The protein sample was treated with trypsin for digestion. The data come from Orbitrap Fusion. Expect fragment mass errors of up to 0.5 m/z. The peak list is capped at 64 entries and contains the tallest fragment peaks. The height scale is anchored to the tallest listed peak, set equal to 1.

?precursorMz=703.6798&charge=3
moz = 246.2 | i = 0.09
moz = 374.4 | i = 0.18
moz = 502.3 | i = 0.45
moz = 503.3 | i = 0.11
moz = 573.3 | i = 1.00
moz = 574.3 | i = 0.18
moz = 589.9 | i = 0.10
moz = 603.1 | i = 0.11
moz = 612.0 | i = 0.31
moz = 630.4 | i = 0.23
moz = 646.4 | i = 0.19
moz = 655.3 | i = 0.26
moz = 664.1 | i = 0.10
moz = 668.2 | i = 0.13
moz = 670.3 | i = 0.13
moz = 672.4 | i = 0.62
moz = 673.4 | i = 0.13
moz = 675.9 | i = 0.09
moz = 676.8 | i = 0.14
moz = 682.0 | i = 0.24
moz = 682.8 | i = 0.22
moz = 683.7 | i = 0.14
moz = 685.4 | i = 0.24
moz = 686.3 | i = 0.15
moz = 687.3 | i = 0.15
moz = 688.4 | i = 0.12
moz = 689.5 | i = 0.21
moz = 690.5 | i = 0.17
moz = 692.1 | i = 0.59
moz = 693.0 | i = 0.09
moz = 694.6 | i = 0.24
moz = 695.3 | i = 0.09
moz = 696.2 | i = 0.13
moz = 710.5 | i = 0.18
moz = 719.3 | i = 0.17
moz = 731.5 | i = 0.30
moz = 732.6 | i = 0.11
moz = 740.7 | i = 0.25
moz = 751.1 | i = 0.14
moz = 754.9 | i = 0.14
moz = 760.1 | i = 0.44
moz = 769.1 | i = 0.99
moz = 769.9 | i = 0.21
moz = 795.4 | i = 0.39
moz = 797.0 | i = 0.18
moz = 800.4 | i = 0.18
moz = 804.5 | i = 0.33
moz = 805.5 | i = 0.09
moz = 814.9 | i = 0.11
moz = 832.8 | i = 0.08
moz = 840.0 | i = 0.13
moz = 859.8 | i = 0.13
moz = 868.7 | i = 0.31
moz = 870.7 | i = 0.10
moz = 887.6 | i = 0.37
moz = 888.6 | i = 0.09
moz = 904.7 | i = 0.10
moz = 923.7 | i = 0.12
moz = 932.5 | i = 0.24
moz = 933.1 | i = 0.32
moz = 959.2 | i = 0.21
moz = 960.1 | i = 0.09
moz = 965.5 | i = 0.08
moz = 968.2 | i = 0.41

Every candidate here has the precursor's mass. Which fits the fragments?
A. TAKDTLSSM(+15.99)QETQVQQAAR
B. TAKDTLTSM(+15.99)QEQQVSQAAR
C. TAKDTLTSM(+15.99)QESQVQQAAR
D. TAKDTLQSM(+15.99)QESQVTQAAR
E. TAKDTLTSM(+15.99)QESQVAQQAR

Option E, TAKDTLTSM(+15.99)QESQVAQQAR.

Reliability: secure
Assigned peaks: y2 = 246.2 | y3 = 374.4 | y4 = 502.3 | y5 = 573.3 | y6 = 672.4 | y7 = 800.4 | y8 = 887.6 | y14 2+ = 797.0 | b6 = 630.4 | b7 = 731.5 | b9 = 965.5 | b11 2+ = 612.0 | b13 2+ = 719.3 | b14 2+ = 769.1 | b15 2+ = 804.5 | b16 2+ = 868.7 | b17 2+ = 932.5 | b18 2+ = 968.2 | b13-H2O 2+ = 710.5 | b14-H2O 2+ = 760.1 | b15-H2O 2+ = 795.4 | b18-H2O 2+ = 959.2 | b12 2+ or y6-NH3 = 655.3 | y4 13C = 503.3 | y5 13C = 574.3 | y6 13C = 673.4 | b7 13C = 732.6 | y8 13C = 888.6